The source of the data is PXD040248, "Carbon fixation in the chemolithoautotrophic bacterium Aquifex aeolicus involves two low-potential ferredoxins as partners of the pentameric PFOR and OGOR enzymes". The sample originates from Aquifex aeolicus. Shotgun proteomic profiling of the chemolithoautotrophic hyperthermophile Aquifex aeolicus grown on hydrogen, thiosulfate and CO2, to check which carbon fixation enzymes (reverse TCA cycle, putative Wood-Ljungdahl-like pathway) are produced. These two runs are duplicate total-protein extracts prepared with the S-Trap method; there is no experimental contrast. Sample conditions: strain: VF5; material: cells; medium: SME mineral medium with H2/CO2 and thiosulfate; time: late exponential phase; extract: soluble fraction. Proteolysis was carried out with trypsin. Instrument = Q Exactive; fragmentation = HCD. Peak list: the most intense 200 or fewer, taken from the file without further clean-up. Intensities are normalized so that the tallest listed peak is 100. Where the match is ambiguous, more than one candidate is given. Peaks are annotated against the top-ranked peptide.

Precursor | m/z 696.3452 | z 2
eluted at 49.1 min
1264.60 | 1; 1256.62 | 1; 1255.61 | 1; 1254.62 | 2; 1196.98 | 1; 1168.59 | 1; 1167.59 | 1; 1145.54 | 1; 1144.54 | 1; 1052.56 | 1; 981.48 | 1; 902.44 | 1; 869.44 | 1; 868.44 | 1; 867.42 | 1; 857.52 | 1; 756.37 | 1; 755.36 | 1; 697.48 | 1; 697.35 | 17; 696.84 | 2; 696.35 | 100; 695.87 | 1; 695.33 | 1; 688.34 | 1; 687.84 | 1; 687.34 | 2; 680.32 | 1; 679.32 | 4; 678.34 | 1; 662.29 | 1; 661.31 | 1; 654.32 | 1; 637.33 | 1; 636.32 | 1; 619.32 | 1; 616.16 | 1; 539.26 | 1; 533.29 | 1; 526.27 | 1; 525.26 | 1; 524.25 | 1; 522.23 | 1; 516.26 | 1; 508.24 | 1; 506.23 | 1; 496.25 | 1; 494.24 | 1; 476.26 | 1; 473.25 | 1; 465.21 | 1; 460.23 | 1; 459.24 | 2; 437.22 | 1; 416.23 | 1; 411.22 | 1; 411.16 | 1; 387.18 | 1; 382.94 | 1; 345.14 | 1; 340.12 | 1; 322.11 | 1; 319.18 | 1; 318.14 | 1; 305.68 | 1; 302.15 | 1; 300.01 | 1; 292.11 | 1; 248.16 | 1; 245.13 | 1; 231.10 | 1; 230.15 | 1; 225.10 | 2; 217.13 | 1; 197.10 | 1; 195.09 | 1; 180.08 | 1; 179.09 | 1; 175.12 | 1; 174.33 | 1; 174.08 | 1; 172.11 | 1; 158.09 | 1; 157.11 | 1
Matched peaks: 197.10 a_2; 225.10 b_2; 230.15 y_2-H2O; 231.10 internal TE; 248.16 y_2; 322.11 b_3-H2O; 340.12 b_3; 387.18 internal SDAI; 411.16 b_4; 496.25 a_5; 506.23 b_5-H2O; 508.24 y_4-NH3; 524.25 b_5; 525.26 y_4; 619.32 b_6-H2O; 637.33 b_6; 654.32 y_5; 687.34 precursor-H2O^2; 687.84 precursor-H2O^2 iso1; 688.34 precursor-H2O^2 iso2; 696.35 precursor^2; 755.36 y_6; 756.37 y_6 iso1; 867.42 b_8; 868.44 y_7; 869.44 y_7 iso1; 1052.56 y_9; 1167.59 y_10; 1168.59 y_10 iso1; 1254.62 y_11
Peptide call: HSDAIITENYTK (0.99)
Modified residues: none
Monoisotopic mass: 1390.6729 Da
Error: +2.1 ppm
Matched intensity: 74%
Bonds covered: 9 of 11
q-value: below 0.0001
Protein match: Gamma-glutamyl phosphate reductase (proA, O67166)
Residues: 346-357
Organism: Aquifex aeolicus
Measured neutral mass: 1390.676 Da